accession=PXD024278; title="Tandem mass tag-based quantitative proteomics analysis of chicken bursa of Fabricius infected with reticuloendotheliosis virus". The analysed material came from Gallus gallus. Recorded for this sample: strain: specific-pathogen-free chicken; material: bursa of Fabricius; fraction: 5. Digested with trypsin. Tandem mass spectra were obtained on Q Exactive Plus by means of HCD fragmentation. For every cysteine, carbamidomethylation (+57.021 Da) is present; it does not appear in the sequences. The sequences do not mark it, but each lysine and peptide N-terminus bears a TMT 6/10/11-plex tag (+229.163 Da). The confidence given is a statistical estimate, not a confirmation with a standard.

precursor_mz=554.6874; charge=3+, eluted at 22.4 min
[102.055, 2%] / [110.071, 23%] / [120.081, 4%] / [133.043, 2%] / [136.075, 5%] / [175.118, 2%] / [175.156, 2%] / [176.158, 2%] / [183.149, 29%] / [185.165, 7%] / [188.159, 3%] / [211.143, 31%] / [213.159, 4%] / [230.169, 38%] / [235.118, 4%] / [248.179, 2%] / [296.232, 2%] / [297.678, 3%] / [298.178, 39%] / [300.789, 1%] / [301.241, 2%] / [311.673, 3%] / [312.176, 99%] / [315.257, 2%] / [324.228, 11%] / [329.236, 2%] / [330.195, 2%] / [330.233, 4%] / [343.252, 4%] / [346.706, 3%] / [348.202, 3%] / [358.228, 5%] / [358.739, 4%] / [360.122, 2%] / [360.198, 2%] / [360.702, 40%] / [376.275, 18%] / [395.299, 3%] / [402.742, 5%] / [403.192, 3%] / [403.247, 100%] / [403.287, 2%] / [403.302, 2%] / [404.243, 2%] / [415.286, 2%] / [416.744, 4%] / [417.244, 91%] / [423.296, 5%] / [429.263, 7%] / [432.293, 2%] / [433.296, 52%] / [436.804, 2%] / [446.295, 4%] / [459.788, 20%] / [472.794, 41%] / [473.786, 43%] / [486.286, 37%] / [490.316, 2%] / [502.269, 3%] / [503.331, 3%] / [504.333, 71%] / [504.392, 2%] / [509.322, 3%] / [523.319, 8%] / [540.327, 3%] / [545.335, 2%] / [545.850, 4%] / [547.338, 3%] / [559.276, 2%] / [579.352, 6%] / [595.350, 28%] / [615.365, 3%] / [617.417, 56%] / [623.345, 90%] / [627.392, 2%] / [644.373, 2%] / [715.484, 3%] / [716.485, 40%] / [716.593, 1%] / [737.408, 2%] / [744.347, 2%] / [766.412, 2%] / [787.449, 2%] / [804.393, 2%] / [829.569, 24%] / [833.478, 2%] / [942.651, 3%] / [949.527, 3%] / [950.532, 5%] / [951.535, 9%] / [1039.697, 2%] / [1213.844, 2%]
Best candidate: QAGHPLIVLAGK
Probability correct: 99%
Elemental formula: C71[13C]8H134N18[15N]2O18
Calculated mass: 1661.0394 Da
Error: +0.6 ppm
Backbone bonds with an ion: 11 of 11
Order taken from the database: none
Fragment annotation:
376.275 → y1
433.296 → y2
504.333 → y3
617.417 → y4
716.485 → y5
829.569 → y6
415.286 → y6²⁺
942.651 → y7
1039.697 → y8
358.228 → b1
429.263 → b2
486.286 → b3
623.345 → b4
312.176 → b4²⁺
360.702 → b5²⁺
833.478 → b6
417.244 → b6²⁺
473.786 → b7²⁺
523.319 → b8²⁺
330.233 → a1
595.350 → a4
183.149 → PL-CO internal
185.165 → IV-CO internal
211.143 → PL internal
213.159 → IV internal
235.118 → HP internal
324.228 → PLI internal
348.202 → HPL internal
423.296 → PLIV internal
110.071 → immonium H
230.169 → intact tag